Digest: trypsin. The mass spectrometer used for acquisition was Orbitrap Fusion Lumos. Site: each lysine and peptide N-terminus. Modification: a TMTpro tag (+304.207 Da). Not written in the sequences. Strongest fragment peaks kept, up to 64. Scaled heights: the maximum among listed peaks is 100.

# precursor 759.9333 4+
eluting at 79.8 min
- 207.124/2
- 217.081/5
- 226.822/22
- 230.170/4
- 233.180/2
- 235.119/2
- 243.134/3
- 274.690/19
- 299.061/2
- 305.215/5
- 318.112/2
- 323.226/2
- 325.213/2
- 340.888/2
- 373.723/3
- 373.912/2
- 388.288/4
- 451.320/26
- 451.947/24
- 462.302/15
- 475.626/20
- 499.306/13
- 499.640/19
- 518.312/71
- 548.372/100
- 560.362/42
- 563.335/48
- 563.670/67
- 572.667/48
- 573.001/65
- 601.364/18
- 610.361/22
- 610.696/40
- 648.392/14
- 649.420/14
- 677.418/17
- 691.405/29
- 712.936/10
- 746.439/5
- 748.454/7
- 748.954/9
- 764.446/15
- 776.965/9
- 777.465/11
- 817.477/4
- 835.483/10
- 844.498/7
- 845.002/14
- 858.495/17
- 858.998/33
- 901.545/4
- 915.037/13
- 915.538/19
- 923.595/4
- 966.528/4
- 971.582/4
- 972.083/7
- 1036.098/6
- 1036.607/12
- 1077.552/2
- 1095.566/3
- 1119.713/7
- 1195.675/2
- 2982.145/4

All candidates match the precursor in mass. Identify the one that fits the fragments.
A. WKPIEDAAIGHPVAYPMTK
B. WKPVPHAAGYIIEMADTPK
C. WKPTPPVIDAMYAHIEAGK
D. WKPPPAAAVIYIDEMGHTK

B, namely WKPVPHAAGYIIEMADTPK. The counts of b and y ions that match are 3 for A, 27 for B, 3 for C and 5 for D.

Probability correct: 99%
Assignments: 451.320 y1, 548.372 y2, 274.690 y2++, 649.420 y3, 325.213 y3++, 764.446 y4, 835.483 y5, 966.528 y6, 1095.566 y7, 923.595 b2, 462.302 b2++, 1119.713 b4, 560.362 b4++, 677.418 b6++, 451.947 b6+++, 712.936 b7++, 475.626 b7+++, 748.454 b8++, 499.306 b8+++, 776.965 b9++, 518.312 b9+++, 858.495 b10++, 572.667 b10+++, 915.037 b11++, 610.361 b11+++, 971.582 b12++, 1036.098 b13++, 746.439 y4-H2O, 373.723 y4-H2O++, 817.477 y5-H2O, 1077.552 y7-H2O, 207.124 int(PH-CO), 217.081 int(DT), 235.119 int(PH), 243.134 int(IE), 318.112 int(MAD), 305.215 cleaved tag, 499.640 b8+++ M+1, 573.001 b10+++ M+1, 610.696 b11+++ M+1, 748.954 b8++ M+1, 777.465 b9++ M+1, 858.998 b10++ M+1, 915.538 b11++ M+1, 972.083 b12++ M+1, 1036.607 b13++ M+1